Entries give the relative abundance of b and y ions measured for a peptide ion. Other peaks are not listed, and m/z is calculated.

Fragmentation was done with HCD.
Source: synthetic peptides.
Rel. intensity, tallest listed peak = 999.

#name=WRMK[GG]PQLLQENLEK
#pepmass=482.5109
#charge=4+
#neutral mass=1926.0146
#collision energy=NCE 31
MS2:
- (147.11; 509) <y1>
- (276.16; 260) <y2>
- (343.19; 130) <b2>
- (352.19; 70) <b7³⁺>
- (358.69; 100) <b4²⁺>
- (389.24; 190) <y3>
- (437.24; 50) <y7²⁺>
- (471.24; 659) <b6²⁺>
- (474.23; 90) <b3>
- (485.27; 200) <y11³⁺>
- (503.28; 400) <y4>
- (527.78; 999) <b7²⁺>
- (584.33; 310) <b8²⁺>
- (632.33; 529) <y5>
- (648.36; 100) <b9²⁺>
- (716.37; 370) <b4>
- (760.38; 559) <y6>
- (873.47; 90) <y7>
- (941.48; 140) <b6>
- (1054.56; 60) <b7>
$$$$

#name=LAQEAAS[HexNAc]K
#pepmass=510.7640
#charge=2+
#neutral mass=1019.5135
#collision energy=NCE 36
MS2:
- (147.11; 709) <y1>
- (185.13; 749) <b2>
- (313.19; 999) <b3>
- (442.23; 989) <b4>
- (513.27; 969) <b5>
- (584.30; 889) <b6>
$$$$

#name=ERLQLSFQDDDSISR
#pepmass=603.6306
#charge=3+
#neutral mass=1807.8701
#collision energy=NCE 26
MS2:
- (175.12; 40) <y1>
- (262.15; 160) <y2>
- (264.15; 50) <b4²⁺>
- (286.15; 30) <b2>
- (320.69; 40) <b5²⁺>
- (364.21; 140) <b6²⁺>
- (375.24; 80) <y3>
- (399.24; 10) <b3>
- (404.18; 20) <y7²⁺>
- (437.74; 50) <b7²⁺>
- (462.27; 240) <y4>
- (468.21; 120) <y8²⁺>
- (501.77; 20) <b8²⁺>
- (527.29; 290) <b4>
- (541.74; 100) <y9²⁺>
- (559.29; 30) <b9²⁺>
- (577.29; 270) <y5>
- (585.26; 10) <y10²⁺>
- (640.38; 440) <b5>
- (692.32; 350) <y6>
- (727.41; 619) <b6>
- (807.35; 999) <y7>
- (874.48; 380) <b7>
- (935.41; 410) <y8>
- (1002.54; 60) <b8>
- (1082.47; 150) <y9>
- (1117.56; 10) <b9>
- (1169.51; 60) <y10>
$$$$

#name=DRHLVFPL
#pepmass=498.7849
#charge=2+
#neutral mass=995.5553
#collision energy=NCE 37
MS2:
- (229.15; 999) <y2>
- (261.64; 60) <b4²⁺>
- (272.14; 70) <b2>
- (311.18; 40) <b5²⁺>
- (376.22; 60) <y3>
- (409.19; 190) <b3>
- (522.28; 290) <b4>
- (621.35; 310) <b5>
- (768.42; 150) <b6>
$$$$

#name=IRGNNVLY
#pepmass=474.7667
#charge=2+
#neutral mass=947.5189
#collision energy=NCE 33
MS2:
- (182.08; 390) <y1>
- (270.19; 20) <b2>
- (278.15; 70) <b5²⁺>
- (295.17; 140) <y2>
- (327.69; 30) <b6²⁺>
- (441.26; 40) <b4>
- (555.30; 999) <b5>
- (654.37; 779) <b6>
- (767.45; 280) <b7>
$$$$

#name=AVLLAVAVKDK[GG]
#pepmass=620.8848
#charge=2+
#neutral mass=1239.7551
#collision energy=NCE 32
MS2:
- (171.11; 539) <b2>
- (261.16; 110) <y1>
- (284.20; 999) <b3>
- (376.18; 220) <y2>
- (387.23; 20) <y6²⁺>
- (397.28; 300) <b4>
- (468.32; 300) <b5>
- (479.29; 10) <y8²⁺>
- (504.28; 629) <y3>
- (535.83; 10) <y9²⁺>
- (567.39; 90) <b6>
- (603.35; 500) <y4>
- (638.42; 50) <b7>
- (674.38; 829) <y5>
- (773.45; 759) <y6>
- (844.49; 919) <y7>
- (957.57; 350) <y8>
- (980.61; 10) <b10>
- (1070.66; 100) <y9>
$$$$

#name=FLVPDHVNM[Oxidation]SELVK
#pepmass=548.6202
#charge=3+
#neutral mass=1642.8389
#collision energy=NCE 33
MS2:
- (147.11; 340) <y1>
- (246.18; 230) <y2>
- (261.16; 919) <b2>
- (359.27; 90) <y3>
- (360.23; 40) <b3>
- (488.31; 10) <y4>
- (536.78; 290) <y9²⁺>
- (575.34; 40) <y5>
- (594.29; 90) <y10²⁺>
- (642.82; 999) <y11²⁺>
- (692.35; 509) <y12²⁺>
- (722.38; 20) <y6>
- (748.89; 30) <y13²⁺>
- (836.42; 140) <y7>
- (935.49; 80) <y8>
- (1072.55; 40) <y9>
- (1187.57; 30) <y10>
- (1284.63; 20) <y11>
$$$$

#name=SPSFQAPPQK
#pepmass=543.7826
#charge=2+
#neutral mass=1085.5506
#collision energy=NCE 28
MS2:
- (147.11; 110) <y1>
- (185.09; 310) <b2>
- (272.12; 120) <b3>
- (275.17; 20) <y2>
- (334.69; 30) <y6²⁺>
- (372.22; 130) <y3>
- (408.22; 20) <y7²⁺>
- (419.19; 60) <b4>
- (451.74; 40) <y8²⁺>
- (469.28; 999) <y4>
- (500.27; 579) <y9²⁺>
- (540.31; 430) <y5>
- (547.25; 140) <b5>
- (618.29; 270) <b6>
- (668.37; 280) <y6>
- (715.34; 30) <b7>
- (815.44; 220) <y7>
- (902.47; 430) <y8>
- (940.45; 50) <b9>
- (999.53; 10) <y9>
$$$$

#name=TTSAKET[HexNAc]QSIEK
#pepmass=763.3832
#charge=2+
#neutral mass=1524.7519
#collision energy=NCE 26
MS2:
- (203.10; 10) <b2>
- (276.16; 20) <y2>
- (618.31; 10) <b6>
- (662.34; 999) <y10²⁺>
- (1037.50; 20) <y7>
- (1323.66; 270) <y10>
$$$$

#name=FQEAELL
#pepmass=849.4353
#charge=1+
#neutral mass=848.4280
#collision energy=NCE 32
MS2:
- (132.10; 40) <y1>
- (245.19; 100) <y2>
- (276.13; 999) <b2>
- (405.18; 579) <b3>
- (476.21; 260) <b4>
- (605.26; 190) <b5>
- (718.34; 50) <b6>
$$$$